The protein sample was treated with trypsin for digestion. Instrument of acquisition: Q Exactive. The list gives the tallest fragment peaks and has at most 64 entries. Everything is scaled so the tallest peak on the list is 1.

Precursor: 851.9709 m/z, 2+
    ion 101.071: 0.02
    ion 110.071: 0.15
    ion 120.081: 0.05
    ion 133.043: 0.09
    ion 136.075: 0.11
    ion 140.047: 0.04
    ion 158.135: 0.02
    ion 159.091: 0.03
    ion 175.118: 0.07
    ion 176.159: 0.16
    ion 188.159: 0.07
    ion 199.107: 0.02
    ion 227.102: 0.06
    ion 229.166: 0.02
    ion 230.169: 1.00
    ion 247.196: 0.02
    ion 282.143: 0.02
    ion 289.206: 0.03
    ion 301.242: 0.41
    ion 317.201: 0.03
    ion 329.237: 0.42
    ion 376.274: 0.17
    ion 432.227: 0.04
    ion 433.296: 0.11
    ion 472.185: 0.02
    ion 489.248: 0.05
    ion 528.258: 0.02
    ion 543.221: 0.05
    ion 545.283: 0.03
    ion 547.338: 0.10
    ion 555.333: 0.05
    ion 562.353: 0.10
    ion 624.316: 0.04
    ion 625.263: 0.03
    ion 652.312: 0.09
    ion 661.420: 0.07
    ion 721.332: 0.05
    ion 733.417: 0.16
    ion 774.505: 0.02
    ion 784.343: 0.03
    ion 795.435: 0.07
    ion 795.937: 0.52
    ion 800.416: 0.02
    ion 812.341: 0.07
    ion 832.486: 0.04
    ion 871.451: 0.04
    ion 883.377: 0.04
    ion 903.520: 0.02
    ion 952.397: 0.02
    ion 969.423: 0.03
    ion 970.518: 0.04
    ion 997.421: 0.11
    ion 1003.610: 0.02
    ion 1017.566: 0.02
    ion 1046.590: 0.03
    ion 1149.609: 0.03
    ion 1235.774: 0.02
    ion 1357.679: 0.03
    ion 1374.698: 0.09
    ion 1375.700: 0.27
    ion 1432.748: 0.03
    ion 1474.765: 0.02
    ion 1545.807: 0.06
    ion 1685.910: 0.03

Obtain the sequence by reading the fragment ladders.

At charge 2+, a precursor m/z of 851.9709 gives a neutral mass of 1701.927 Da.

y series (read from the C-terminus; start 19.018, water plus a proton):
y1 376.274: +357.256 = K(+229.16)
y2 433.296: +57.022 = G
y3 547.338: +114.042 = N
y4 733.417: +186.079 = W
y5 832.486: +99.069 = V
y6 903.520: +71.034 = A
y7 1017.566: +114.046 = N
y? 1374.698: +357.132 = an open gap
From: last y ion; to: whole peptide (MH+); difference: 328.24 = V with the terminal +229.16

The b ions, taken from the N-terminus, build up from a proton (1.007):
b1 329.237: +328.230 = V with the terminal +229.16
b3 555.333: +226.096 = maybe E + P; order not shown
b5 800.416: +245.083 = maybe M + N; order not shown
b6 871.451: +71.035 = A
b7 970.518: +99.067 = V

The complement of y 1017.566 lies 131.04 from b 555.333: M

Putting the steps together: (tmt)-V(226.096 Da)MNAVWNGK(tmt). This is not a full sequence.

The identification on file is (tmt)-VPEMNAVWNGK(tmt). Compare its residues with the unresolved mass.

PE weighs 226.095, for the gap of 226.096.
The whole peptide comes to 1701.928 Da, against 1701.927 measured.

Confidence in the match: very high, 99%
Ions assigned: 376.27 [y1], 433.30 [y2], 547.34 [y3], 733.42 [y4], 832.49 [y5], 903.52 [y6], 1017.57 [y7], 1374.70 [y10], 329.24 [b1], 555.33 [b3], 800.42 [b5], 871.45 [b6], 970.52 [b7], 1357.68 [y10-NH3], 301.24 [a1], 472.19 [internal PEMN], 543.22 [internal PEMNA], 159.09 [immonium W], 230.17 [whole tag]